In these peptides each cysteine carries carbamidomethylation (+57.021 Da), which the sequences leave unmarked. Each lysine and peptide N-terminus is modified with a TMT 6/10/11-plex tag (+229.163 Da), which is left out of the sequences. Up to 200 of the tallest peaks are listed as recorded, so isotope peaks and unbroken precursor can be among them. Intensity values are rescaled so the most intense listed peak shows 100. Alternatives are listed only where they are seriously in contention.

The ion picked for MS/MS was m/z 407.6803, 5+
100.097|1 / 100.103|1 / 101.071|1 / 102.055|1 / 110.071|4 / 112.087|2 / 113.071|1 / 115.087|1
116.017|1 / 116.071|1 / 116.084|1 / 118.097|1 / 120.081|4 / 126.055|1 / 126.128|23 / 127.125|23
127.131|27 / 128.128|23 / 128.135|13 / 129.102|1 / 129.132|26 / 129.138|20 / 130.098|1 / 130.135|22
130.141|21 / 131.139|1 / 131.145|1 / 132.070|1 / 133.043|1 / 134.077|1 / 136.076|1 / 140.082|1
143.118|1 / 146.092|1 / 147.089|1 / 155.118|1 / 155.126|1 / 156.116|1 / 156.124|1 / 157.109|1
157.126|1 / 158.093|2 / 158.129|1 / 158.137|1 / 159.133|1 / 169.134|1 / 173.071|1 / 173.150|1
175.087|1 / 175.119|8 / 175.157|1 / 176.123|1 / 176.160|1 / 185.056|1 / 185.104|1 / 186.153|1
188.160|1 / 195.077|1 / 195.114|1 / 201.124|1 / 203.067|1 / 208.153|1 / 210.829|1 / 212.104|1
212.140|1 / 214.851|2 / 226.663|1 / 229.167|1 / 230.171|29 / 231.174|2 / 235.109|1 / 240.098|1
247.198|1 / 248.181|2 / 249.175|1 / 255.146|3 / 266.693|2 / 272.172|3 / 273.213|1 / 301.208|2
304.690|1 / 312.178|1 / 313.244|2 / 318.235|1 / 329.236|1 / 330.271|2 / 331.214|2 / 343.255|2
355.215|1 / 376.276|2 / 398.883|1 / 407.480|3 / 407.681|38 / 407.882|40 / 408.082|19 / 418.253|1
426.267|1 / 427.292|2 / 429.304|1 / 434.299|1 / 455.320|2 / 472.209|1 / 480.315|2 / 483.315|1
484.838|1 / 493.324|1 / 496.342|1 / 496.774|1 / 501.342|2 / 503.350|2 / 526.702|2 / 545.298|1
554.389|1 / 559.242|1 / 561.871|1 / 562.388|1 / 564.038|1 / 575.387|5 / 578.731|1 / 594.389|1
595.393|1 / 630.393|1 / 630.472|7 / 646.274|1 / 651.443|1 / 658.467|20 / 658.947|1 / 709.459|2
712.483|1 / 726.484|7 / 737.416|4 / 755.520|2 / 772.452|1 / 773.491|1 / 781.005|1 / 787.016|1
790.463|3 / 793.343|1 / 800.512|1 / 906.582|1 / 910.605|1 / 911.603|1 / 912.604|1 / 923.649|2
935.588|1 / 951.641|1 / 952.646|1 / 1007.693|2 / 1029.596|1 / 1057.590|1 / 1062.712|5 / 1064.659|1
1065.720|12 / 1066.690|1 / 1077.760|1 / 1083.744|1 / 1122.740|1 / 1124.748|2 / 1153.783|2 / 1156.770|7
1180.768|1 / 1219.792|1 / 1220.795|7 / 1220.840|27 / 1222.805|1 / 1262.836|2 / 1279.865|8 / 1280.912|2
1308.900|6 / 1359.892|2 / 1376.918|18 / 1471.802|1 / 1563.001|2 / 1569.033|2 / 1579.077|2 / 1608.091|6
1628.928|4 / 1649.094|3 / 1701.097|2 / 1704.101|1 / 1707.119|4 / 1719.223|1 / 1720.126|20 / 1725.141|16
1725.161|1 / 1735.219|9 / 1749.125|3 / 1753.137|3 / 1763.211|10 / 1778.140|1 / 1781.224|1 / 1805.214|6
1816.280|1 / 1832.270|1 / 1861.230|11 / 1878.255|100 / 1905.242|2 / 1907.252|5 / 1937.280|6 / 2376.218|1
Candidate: AKPPVKPKPR, 0.99
Elemental formula: C84[13C]16H172N20[15N]4O19 | Intensity explained: 54% | Bonds covered: 7 of 9 | Species: Homo sapiens | Neutral mass: 2033.365 Da | Order not shown by the fragments: P4-V5, P7-K8
Peak annotations: 175.119 is y1 +R; 272.172 is y2 +P; 726.484 is y4 +PK; 1083.744 is y5 +K; 1279.865 is y7 +PV; 427.292 is y7+++; 1376.918 is y8 +P; 578.731 is y9+++ +K; 301.208 is b1 +A; 658.467 is b2 +K; 755.520 is b3 +P; 951.641 is b5 +PV; 1308.900 is b6 +K; 1763.211 is b8 +PK; 157.109 is y1-H2O; 158.093 is y1-NH3; 255.146 is y2-NH3; 709.459 is y4-NH3; 1262.836 is y7-NH3; 1359.892 is y8-NH3; 273.213 is a1; 630.472 is a2; 923.649 is a5; 1280.912 is a6; 1735.219 is a8; 407.681 is precursor^5; 554.389 is PVK internal; 651.443 is KPPV internal; 112.087 is imm. R-NH3; 230.171 is intact tag; 126.128 is reporter ion; 127.125 is reporter ion; 127.131 is reporter ion; 128.128 is reporter ion; 128.135 is reporter ion; 129.132 is reporter ion; 129.138 is reporter ion; 130.135 is reporter ion; 130.141 is reporter ion; 131.139 is reporter ion; 131.145 is reporter ion; 176.123 is y1 isotope; 231.174 is intact tag isotope; 407.882 is precursor^5 isotope; 408.082 is precursor^5 2nd isotope; 952.646 is b5 isotope

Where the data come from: Biological source: Homo sapiens. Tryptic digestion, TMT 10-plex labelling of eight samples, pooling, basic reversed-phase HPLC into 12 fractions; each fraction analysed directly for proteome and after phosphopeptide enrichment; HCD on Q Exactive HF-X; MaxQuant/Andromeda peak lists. Conditions of this sample: strain: iPSC line with NKX2-1 GFP and SFTPC tdTomato reporters; material: iPSC-derived alveolar epithelial type 2 cells; genotype: doxycycline-inducible KRAS G12D in AAVS1; extract: whole proteome; tmt mix: doxycycline vs vehicle. Protease: trypsin. Data acquired on Q Exactive HF-X. Fragment peaks have been charge-reduced to 1+ wherever their charge could be determined.